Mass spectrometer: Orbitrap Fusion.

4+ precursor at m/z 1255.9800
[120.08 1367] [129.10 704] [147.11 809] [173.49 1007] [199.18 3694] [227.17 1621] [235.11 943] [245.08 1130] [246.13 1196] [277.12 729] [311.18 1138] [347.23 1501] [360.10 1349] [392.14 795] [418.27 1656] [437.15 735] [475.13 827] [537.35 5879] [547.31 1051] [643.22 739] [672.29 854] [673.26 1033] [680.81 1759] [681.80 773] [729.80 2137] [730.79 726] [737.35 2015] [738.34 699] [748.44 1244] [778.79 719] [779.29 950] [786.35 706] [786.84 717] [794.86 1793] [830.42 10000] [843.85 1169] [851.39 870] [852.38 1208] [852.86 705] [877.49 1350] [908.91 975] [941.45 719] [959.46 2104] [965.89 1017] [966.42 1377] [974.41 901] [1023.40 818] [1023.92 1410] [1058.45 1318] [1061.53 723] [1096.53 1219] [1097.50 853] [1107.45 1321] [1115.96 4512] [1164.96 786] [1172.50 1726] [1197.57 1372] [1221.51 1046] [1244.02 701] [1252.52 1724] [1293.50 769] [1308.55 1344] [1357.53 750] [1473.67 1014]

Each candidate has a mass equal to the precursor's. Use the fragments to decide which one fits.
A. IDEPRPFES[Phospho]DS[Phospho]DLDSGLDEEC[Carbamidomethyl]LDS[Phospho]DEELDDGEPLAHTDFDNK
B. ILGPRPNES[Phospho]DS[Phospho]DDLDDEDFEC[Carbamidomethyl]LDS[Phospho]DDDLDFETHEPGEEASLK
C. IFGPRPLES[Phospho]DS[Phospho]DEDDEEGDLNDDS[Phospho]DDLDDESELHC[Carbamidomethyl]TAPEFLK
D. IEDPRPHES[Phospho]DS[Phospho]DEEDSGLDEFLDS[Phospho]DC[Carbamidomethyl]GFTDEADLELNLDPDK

ILGPRPNES[Phospho]DS[Phospho]DDLDDEDFEC[Carbamidomethyl]LDS[Phospho]DDDLDFETHEPGEEASLK (B).

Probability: 0.99
Fragment assignments: {"147.11": "y1", "347.23": "y3", "418.27": "y4", "547.31": "y5", "830.42": "y8", "959.46": "y9", "1096.53": "y10", "1197.57": "y11", "1473.67": "y13", "737.35": "y13++", "794.86": "y14++", "851.39": "y15++", "908.91": "y16++", "966.42": "y17++", "1023.92": "y18++", "1107.45": "y19++", "1164.96": "y20++", "1221.51": "y21++", "227.17": "b2", "537.35": "b5", "748.44": "b7", "877.49": "b8", "778.79": "b13++", "129.10": "y1-H2O", "941.45": "y9-H2O", "1058.45": "y19-H3PO4++", "1115.96": "y20-H3PO4++", "1172.50": "y21-H3PO4++", "1252.52": "y22-H3PO4++", "1357.53": "y23-NH3++", "1061.53": "b10-H3PO4", "672.29": "b12-H3PO4++", "729.80": "b13-H3PO4++", "786.35": "b14-H3PO4++", "843.85": "b15-H3PO4++", "965.89": "b17-H3PO4++", "1023.40": "b18-H3PO4++", "199.18": "a2", "245.08": "int. DE", "277.12": "int. FE", "311.18": "int. GPR", "360.10": "int. DDE", "392.14": "int. EDF", "437.15": "int. FEC[Carbamidomethyl]", "475.13": "int. DDED", "120.08": "imm. F", "779.29": "b13++ isotope", "786.84": "b14-H3PO4++ isotope"}